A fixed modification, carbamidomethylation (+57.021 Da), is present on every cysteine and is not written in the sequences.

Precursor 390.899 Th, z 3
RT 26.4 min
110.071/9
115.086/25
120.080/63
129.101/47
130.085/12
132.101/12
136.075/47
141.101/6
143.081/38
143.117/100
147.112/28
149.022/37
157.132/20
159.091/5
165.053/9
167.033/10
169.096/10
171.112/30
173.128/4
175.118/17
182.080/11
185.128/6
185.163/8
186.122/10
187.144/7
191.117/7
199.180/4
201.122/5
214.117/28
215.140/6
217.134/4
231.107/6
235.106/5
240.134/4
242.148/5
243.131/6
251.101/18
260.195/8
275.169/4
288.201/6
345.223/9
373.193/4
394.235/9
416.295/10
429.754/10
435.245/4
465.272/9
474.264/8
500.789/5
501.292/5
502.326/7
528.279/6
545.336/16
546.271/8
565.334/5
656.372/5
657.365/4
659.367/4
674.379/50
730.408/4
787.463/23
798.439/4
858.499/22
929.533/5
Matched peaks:
- y1+, 147.11
- y3+, 416.30
- y4+, 545.34
- y5+, 674.38
- y6+, 787.46
- y6++, 394.24
- y7+, 858.50
- y7++, 429.75
- y8+, 929.53
- y8++, 465.27
- y9++, 500.79
- b2+, 171.11
- b3+, 242.15
- y1-H2O+, 129.10
- y1-NH3+, 130.09
- y5-H2O+, 656.37
- a2+, 143.12
- AAA internal, 214.12
- y9++ M+1, 501.29
Interpretation: AVAAAIEELRK (98%)
Modified residues: none
Formula: C51H91N15O16
Calculated mass: 1169.6768 Da
Bonds covered: 8 of 10
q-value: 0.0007
Measured neutral mass: 1169.675 Da
Residues the ladder does not order: A1-V2, L9-R10

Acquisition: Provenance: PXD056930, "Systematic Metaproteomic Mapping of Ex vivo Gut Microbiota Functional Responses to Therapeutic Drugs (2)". Sample details: organism: human gut metagenome; material: feces (ex vivo cultured gut microbiota). Protein digestion was performed with trypsin. How were the spectra acquired? On Orbitrap Exploris 480, using HCD.